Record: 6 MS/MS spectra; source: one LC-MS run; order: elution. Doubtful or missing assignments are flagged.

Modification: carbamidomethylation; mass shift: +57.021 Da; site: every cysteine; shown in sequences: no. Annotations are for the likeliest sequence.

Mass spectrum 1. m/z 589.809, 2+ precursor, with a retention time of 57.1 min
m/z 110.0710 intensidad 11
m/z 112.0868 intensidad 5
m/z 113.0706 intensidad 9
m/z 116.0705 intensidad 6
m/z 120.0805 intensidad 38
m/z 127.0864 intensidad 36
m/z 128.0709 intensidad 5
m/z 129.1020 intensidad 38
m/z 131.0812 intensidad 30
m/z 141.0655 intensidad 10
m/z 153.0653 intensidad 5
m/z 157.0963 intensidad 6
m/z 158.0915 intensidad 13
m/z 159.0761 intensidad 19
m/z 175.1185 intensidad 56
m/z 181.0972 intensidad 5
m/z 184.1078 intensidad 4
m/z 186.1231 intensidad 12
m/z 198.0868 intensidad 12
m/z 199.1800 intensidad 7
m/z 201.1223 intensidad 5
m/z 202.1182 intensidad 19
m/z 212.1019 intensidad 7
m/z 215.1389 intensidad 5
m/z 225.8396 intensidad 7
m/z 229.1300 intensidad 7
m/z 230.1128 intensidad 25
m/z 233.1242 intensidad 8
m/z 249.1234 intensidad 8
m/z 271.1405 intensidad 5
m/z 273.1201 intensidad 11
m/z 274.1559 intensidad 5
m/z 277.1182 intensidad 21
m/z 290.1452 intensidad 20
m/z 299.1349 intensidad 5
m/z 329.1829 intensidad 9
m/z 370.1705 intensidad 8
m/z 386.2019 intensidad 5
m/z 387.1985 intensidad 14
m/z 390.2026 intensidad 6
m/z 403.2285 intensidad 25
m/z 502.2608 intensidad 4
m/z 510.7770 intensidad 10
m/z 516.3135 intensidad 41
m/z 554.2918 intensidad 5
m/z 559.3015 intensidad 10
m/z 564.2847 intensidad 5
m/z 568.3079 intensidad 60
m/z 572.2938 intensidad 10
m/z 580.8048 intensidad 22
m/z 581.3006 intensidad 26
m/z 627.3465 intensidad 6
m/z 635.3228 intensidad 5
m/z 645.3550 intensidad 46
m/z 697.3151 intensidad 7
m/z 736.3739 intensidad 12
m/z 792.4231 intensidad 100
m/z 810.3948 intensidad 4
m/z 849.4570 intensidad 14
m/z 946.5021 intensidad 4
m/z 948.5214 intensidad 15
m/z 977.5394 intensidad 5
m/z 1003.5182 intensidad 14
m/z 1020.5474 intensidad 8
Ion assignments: 175.1185 y1 +R | 290.1452 y2 +D | 403.2285 y3 +L | 516.3135 y4 +L | 645.3550 y5 +E | 792.4231 y6 +F | 1020.5474 y8 +GK(carb) | 510.7770 y8 2+ | 554.2918 y9 2+ +S | 159.0761 b2 +AS | 387.1985 b4 +GK(carb) | 158.0915 y1-NH3 | 273.1201 y2-NH3 | 386.2019 y3-NH3 | 627.3465 y5-H2O | 946.5021 y7-NH3 | 1003.5182 y8-NH3 | 502.2608 y8-NH3 2+ | 141.0655 b2-H2O | 198.0868 b3-H2O | 370.1705 b4-NH3 | 131.0812 a2 | 580.8048 parent-H2O 2+ | 581.3006 parent-NH3 2+ | 229.1300 internal GK(carb) | 249.1234 internal FE-CO | 277.1182 internal FE | 390.2026 internal FEL | 112.0868 imm. R-NH3 | 120.0805 imm. F
First choice: ASGK(carb)FELLDR [90%]
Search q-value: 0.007
Neutral mass: 1177.603 Da
Stretches of unproven order: G3-K4

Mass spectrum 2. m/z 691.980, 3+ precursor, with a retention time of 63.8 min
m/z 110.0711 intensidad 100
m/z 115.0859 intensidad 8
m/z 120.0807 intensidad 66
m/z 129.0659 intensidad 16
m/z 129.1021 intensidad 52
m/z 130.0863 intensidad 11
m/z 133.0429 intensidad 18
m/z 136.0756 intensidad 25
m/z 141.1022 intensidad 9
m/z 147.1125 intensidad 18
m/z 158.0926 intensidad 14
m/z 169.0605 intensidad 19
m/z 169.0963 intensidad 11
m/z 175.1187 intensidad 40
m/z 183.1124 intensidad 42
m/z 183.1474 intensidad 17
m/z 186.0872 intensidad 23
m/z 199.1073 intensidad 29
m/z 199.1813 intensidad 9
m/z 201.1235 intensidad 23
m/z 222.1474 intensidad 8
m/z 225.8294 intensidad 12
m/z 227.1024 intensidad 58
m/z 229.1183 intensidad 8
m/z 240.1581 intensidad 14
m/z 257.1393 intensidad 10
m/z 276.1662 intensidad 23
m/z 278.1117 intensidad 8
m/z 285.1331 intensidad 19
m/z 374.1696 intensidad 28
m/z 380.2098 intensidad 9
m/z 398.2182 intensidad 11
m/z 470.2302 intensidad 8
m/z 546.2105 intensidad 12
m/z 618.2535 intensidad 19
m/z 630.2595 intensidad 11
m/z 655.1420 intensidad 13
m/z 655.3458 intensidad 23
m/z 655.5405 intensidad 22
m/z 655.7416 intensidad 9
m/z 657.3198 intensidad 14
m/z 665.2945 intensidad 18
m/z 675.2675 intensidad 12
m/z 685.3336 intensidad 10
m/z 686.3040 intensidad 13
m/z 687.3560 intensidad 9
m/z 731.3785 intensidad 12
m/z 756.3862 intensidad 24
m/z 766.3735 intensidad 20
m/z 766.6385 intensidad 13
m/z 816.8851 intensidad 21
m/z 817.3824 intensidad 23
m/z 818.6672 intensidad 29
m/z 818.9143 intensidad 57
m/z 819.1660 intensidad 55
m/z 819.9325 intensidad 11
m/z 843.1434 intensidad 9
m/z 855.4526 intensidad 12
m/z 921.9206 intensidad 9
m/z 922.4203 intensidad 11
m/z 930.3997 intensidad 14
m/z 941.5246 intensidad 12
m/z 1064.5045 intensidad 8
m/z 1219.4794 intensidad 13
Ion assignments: 175.1187 y1 +R | 276.1662 y2 +T | 470.2302 y4 +PD(-h2o) | 630.2595 y5 +C | 930.3997 y8 +ATQ | 1219.4794 y10 +CE | 285.1331 b2 +HF | 398.2182 b3 +I | 657.3198 b5 +MQ | 756.3862 b6 +V | 855.4526 b7 +V | 158.0926 y1-NH3 | 380.2098 b3-H2O | 257.1393 a2 | 686.3040 parent-NH3 3+ | 110.0711 imm. H | 120.0807 imm. F | 133.0429 imm. C(cam)
First choice: HFIMQVVCEATQCPD(-h2o)TR [85%]
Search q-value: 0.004
Neutral mass: 2072.918 Da
Stretches of unproven order: H1-F2, M4-Q5, C8-E9, A10-Q12, P14-D15

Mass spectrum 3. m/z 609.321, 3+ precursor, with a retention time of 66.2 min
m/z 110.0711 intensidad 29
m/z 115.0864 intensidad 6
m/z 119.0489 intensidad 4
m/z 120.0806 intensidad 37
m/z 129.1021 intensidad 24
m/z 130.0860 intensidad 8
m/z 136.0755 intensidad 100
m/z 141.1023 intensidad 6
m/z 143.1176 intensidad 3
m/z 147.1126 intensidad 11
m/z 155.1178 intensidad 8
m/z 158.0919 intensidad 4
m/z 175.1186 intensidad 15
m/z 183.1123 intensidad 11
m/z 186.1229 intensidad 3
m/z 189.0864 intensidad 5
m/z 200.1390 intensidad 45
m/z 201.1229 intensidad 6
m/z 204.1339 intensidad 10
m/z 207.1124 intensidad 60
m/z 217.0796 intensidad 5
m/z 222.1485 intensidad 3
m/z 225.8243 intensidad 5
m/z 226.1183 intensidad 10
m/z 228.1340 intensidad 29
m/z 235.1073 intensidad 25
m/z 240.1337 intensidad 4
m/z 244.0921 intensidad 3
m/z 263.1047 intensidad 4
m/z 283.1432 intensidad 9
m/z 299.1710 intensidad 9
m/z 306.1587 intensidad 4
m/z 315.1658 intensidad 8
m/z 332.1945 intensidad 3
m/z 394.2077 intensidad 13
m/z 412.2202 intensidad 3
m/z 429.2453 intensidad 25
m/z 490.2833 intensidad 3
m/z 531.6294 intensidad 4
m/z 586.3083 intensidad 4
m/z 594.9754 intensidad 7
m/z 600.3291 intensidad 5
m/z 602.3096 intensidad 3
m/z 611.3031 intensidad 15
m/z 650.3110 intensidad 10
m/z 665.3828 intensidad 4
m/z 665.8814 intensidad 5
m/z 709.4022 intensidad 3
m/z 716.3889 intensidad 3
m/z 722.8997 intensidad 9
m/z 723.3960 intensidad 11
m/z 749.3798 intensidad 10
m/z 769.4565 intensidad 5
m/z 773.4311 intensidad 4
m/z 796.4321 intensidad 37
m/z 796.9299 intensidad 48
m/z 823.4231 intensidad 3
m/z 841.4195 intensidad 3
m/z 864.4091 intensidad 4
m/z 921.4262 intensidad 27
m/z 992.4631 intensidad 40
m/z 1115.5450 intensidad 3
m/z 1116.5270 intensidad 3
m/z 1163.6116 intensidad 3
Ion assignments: 147.1126 y1 +K | 204.1339 y2 +G | 332.1945 y3 +Q | 429.2453 y4 +P | 769.4565 y7 +IQV | 665.3828 y12 2+ | 722.8997 y13 2+ +D | 796.4321 y14 2+ +F | 235.1073 b2 +AY | 129.1021 y1-H2O | 130.0860 y1-NH3 | 186.1229 y2-H2O | 315.1658 y3-NH3 | 412.2202 y4-NH3 | 600.3291 y11-NH3 2+ | 207.1124 a2 | 200.1390 internal QV-CO | 226.1183 internal PQ | 228.1340 internal QV | 263.1047 internal FD | 110.0711 imm. H | 120.0806 imm. F | 136.0755 imm. Y | 665.8814 y12 2+ 13C | 723.3960 y13 2+ 13C | 796.9299 y14 2+ 13C
First choice: AYFDLQT(-h2o)HVIQVPQGK [75%]; else AYFD(-h2o)LQTHVIQVPQGK [5%]
The peaks do not settle the modification site.
Neutral mass: 1824.941 Da

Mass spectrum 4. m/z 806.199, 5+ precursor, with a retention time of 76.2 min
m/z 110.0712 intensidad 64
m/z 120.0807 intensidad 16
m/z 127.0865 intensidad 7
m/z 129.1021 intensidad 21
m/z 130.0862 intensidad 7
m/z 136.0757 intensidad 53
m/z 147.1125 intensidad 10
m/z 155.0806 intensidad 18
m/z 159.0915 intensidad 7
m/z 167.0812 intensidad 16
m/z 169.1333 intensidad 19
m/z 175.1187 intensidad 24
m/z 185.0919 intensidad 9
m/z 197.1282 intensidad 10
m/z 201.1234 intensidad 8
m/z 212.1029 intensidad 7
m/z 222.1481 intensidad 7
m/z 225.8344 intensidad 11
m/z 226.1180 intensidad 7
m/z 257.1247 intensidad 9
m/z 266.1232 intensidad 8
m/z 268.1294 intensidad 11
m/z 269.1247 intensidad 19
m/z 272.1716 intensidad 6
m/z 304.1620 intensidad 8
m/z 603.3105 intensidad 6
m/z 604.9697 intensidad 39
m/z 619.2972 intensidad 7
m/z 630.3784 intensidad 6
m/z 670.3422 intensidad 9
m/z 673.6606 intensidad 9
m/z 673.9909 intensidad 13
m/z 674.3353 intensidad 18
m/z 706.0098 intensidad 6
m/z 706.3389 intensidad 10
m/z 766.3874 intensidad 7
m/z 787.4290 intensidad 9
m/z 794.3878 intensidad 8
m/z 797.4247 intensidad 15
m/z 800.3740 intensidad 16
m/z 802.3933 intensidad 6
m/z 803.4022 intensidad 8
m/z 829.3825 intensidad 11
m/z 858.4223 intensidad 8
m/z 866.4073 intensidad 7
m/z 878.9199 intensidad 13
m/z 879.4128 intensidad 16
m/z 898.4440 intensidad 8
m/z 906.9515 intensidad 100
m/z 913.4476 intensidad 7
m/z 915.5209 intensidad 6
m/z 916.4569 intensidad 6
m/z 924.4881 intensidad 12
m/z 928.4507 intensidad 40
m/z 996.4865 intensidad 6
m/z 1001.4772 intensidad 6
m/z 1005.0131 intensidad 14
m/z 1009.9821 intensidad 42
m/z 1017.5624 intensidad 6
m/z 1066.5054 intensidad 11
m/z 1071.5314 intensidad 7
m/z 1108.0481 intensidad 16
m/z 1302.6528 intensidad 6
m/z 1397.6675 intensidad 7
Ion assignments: 147.1125 y1 +K | 630.3784 y5 | 915.5209 y7 +WV | 1302.6528 y10 +EEE | 858.4223 y14 2+ | 906.9515 y15 2+ +P | 604.9697 y15 3+ | 1005.0131 y17 2+ +PV | 670.3422 y17 3+ | 829.3825 b15 2+ | 878.9199 b16 2+ +V | 928.4507 b17 2+ +V | 1009.9821 b18 2+ +Y | 673.6606 b18 3+ | 706.0098 b19 3+ +P | 1108.0481 b20 2+ +V | 129.1021 y1-H2O | 130.0862 y1-NH3 | 898.4440 y15-NH3 2+ | 996.4865 y17-NH3 2+ | 1001.4772 b18-NH3 2+ | 127.0865 internal PG-CO | 155.0806 internal PG | 169.1333 internal PV-CO | 197.1282 internal PV | 201.1234 internal TV | 226.1180 internal D(-h2o)K | 266.1232 internal HQ | 269.1247 internal PGN | 110.0712 imm. H | 136.0757 imm. Y | 159.0915 imm. W | 673.9909 b18 3+ 13C | 706.3389 b19 3+ 13C
First choice: RHQGTVTED(-h2o)KNNASHVVYPVPGNLEEEEWVRPVMK [10%]; else RHQGT(-h2o)VTEDKNNASHVVYPVPGNLEEEEWVRPVMK [10%]; else RHQGTVT(-h2o)EDKNNASHVVYPVPGNLEEEEWVRPVMK [10%]; else RHQGTVTEDKNNAS(-h2o)HVVYPVPGNLEEEEWVRPVMK [5%]
The peaks do not settle the modification site.
Neutral mass: 4025.959 Da

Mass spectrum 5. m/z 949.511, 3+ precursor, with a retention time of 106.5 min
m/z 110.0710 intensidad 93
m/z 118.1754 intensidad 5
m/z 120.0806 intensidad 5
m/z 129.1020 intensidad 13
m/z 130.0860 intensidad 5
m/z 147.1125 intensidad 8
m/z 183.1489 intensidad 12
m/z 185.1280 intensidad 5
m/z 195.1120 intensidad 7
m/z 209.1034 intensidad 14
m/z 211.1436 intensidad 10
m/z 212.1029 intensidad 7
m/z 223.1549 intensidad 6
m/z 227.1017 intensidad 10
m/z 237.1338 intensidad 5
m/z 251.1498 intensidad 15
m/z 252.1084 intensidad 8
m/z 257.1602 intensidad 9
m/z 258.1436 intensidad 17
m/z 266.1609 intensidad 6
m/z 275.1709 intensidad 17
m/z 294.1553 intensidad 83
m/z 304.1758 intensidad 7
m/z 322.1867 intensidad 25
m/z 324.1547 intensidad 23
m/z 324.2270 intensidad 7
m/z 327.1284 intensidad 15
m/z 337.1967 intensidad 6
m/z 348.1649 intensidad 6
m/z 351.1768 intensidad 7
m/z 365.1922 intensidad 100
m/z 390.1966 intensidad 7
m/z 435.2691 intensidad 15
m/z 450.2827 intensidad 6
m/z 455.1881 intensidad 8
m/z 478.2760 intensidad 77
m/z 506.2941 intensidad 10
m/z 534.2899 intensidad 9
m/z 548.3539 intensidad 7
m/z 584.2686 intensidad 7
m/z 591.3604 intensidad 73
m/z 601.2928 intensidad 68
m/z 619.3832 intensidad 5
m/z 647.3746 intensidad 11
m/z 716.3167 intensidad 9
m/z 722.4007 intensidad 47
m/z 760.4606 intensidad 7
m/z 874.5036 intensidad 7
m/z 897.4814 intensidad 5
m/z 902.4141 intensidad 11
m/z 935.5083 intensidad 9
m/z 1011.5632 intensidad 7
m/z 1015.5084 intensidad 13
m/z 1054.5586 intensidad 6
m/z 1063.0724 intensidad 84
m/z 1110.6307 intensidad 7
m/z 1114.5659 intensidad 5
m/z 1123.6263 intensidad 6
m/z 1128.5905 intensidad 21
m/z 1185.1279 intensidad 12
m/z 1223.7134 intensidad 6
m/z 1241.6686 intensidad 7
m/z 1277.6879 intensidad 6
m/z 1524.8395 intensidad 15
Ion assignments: 147.1125 y1 +K | 275.1709 y2 +Q | 390.1966 y3 +D | 601.2928 y5 +PN | 716.3167 y6 +D | 902.4141 y8 +SV | 1015.5084 y9 +I | 1114.5659 y10 +V | 1063.0724 y19 2+ | 1128.5905 y20 2+ +M | 1185.1279 y21 2+ +L | 1241.6686 y22 2+ +L | 897.4814 y24 3+ +HA | 294.1553 b2 +(carb)-LH | 365.1922 b3 +A | 478.2760 b4 +L | 591.3604 b5 +L | 722.4007 b6 +M | 1123.6263 b20 2+ | 130.0860 y1-NH3 | 257.1602 y2-H2O | 258.1436 y2-NH3 | 584.2686 y5-NH3 | 1054.5586 y19-NH3 2+ | 129.1020 a1 | 266.1609 a2 | 337.1967 a3 | 450.2827 a4 | 183.1489 internal PI-CO | 185.1280 internal AL | 195.1120 internal PP | 209.1034 internal HA | 211.1436 internal PI | 212.1029 internal PN | 227.1017 internal PE | 237.1338 internal HV | 252.1084 internal NH | 322.1867 internal HAL | 324.1547 internal PPE | 324.2270 internal PII | 327.1284 internal DPN | 351.1768 internal NHV | 435.2691 internal HALL | 455.1881 internal PNDQ | 534.2899 internal PPEPI | 647.3746 internal PPEPII | 110.0710 imm. H
First choice: (carb)-LHALLMPPEPIIINHVISVDPNDQK [90%]
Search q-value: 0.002
Neutral mass: 2845.511 Da
Stretches of unproven order: P7-H15, S18-V19, P21-N22

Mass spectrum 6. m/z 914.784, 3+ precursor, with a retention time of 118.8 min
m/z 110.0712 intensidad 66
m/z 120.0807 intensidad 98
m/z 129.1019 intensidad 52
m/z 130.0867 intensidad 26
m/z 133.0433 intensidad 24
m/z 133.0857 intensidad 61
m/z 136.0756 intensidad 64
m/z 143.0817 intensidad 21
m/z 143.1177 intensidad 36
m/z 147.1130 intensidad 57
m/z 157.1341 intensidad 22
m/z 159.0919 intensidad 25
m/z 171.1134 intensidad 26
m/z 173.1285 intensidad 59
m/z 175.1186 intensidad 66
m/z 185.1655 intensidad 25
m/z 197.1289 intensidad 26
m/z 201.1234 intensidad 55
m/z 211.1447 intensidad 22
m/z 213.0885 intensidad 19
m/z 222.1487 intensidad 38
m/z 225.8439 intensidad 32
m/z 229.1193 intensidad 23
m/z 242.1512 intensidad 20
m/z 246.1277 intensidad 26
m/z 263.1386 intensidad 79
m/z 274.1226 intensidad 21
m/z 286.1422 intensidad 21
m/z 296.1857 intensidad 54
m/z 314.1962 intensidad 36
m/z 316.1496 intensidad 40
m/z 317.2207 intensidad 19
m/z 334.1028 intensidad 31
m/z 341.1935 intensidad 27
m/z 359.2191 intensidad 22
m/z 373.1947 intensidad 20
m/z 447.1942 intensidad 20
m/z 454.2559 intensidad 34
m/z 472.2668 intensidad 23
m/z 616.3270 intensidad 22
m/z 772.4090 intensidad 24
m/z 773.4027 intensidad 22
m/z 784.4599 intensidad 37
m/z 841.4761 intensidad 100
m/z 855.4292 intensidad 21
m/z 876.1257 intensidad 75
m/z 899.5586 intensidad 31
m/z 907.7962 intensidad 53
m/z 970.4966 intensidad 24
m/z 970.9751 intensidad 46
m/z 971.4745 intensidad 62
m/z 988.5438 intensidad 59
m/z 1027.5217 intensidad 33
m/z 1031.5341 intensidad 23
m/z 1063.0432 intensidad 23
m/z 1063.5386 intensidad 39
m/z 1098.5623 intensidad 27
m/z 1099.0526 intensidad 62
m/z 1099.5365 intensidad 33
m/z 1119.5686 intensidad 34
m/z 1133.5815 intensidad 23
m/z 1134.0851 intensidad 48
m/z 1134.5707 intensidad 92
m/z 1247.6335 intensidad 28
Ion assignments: 147.1130 y1 +K | 317.2207 y3 +AV | 784.4599 y8 | 841.4761 y9 +G | 988.5438 y10 +F | 1119.5686 y11 +M | 1247.6335 y12 +Q | 855.4292 y16 2+ | 201.1234 b2 +SI | 316.1496 b3 +D | 447.1942 b4 +M | 1031.5341 b9 | 129.1019 y1-H2O | 130.0867 y1-NH3 | 173.1285 a2 | 242.1512 internal AAV | 120.0807 imm. F | 133.0433 imm. C(cam)
First choice: SIDMLVCLVSM(ox)DIQMFGPDALAAVK selected as M+2 [85%]
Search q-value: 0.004
Neutral mass: 2741.330 Da (M+2 peak)
Stretches of unproven order: S1-I2, L5-V9, S10-I13, P18-A22, A23-V24

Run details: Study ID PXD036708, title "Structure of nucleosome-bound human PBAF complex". The analysed material came from Homo sapiens. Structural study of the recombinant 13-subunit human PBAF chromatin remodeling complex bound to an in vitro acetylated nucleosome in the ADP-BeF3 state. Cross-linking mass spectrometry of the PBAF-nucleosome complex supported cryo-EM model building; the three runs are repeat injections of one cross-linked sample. Conditions of this sample: strain: Expi293F; material: purified recombinant PBAF complex bound to acetylated nucleosome; treatment: DSS cross-linking with ADP-BeF3. Cleaved with trypsin. These are HCD spectra acquired on Q Exactive.